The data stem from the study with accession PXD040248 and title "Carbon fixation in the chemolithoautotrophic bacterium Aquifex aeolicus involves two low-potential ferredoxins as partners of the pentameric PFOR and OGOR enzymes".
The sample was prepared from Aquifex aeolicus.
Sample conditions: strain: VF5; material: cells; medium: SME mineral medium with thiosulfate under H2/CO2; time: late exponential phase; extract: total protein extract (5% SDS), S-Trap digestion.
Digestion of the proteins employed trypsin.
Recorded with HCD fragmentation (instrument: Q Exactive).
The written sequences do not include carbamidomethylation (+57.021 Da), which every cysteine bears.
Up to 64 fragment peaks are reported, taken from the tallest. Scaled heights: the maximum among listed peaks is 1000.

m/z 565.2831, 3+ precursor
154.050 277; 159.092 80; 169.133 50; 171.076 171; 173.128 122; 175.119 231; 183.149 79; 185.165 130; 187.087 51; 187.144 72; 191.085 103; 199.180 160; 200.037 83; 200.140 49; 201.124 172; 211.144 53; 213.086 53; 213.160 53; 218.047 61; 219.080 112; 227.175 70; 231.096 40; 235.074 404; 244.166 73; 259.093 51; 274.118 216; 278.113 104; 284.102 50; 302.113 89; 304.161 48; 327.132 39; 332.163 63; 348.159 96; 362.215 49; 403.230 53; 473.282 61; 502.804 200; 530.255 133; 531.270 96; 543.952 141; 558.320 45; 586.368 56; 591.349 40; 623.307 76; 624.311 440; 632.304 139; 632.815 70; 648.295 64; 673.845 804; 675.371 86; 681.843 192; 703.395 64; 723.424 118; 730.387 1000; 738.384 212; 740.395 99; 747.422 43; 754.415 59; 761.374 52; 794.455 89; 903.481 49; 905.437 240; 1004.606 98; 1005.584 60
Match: SM(ox)IVWRPFEEVER
Estimated confidence: 99%
Competing matches: nothing close
Mods: oxidation on M2
Formula: C76H116N20O22S
Share of listed intensity explained: 48%
Bond coverage: 8 of 12
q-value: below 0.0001
Residues the ladder does not order: S1-M2, P7-E10
Fragment ions:
y11++ 730.387
y10++ 673.845
y9++ 624.311
b2 235.074
y7 905.437
y1 175.119
b2-CH4SO 171.076
prec-CH4SO+++ 543.952
internal IV-CO 185.165
y8++ 531.270
b3 348.159
imm. W 159.092
y3 403.230
internal IV 213.160
internal EE 259.093
y2 304.161
internal EE-CO 231.096